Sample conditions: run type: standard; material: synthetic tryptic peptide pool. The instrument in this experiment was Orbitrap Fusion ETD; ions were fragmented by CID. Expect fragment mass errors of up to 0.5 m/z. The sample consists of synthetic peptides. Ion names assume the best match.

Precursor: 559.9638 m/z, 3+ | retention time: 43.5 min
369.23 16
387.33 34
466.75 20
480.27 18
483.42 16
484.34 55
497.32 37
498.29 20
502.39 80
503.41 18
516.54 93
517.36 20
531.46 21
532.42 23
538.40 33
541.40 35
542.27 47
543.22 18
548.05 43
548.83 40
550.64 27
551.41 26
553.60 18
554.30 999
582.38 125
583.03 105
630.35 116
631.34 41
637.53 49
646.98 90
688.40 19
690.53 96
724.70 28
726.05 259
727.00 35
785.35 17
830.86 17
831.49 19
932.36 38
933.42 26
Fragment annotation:
387.33  y3 +LVR
502.39  y4 +D
630.35  y5 +Q
582.38  y9^2
690.53  y11^2 +SE
726.05  y12^2 +A
497.32  b5-H2O
554.30  prec-H2O^3
503.41  y4 isotope
631.34  y5 isotope
Candidates:
* QVASEMRFVQDLVR (99%)
Elemental formula: C72H120N22O22S
Calculated mass: 1676.8668 Da
Error: +1.6 ppm
Bonds covered: 6 of 13
Precursor neutral mass: 1676.870 Da
Order taken from the database: Q1-V2, S4-E5, M6-V9, L12-R14